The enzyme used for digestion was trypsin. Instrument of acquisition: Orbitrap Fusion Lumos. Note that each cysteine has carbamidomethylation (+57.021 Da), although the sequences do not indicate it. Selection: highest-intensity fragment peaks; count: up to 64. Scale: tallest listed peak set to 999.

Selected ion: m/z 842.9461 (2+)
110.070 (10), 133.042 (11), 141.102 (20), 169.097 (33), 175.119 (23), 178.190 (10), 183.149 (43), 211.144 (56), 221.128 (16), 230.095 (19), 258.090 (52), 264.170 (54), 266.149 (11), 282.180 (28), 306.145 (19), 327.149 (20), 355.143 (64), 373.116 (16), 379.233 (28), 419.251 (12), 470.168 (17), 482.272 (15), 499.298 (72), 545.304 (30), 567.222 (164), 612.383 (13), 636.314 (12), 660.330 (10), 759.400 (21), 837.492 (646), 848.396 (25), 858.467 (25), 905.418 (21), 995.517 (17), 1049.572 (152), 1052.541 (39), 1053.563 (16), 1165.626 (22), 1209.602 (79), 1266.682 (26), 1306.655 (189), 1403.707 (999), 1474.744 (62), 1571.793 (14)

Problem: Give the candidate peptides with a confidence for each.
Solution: LPAPPCPDPGALPGLGR
Match confidence: 99%

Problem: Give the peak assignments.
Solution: 175.119 -> y1 +R, 499.298 -> y5, 612.383 -> y6 +L, 837.492 -> y9 +PGA, 419.251 -> y9++, 1049.572 -> y11 +PD, 1209.602 -> y12 +C, 1306.655 -> y13 +P, 1403.707 -> y14 +P, 1474.744 -> y15 +A, 1571.793 -> y16 +P, 211.144 -> b2 +LP, 282.180 -> b3 +A, 379.233 -> b4 +P, 636.314 -> b6 +PC, 848.396 -> b8 +PD, 482.272 -> y5-NH3, 264.170 -> b3-H2O, 183.149 -> a2, 141.102 -> PA-CO internal, 169.097 -> PA internal, 230.095 -> PC-CO internal, 258.090 -> PC internal, 266.149 -> PAP internal, 355.143 -> PPC internal, 373.116 -> CPD internal, 470.168 -> PCPD internal, 567.222 -> PPCPD internal, 133.042 -> imm C(cam)

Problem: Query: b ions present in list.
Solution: b2, b3, b4, b6 and b8.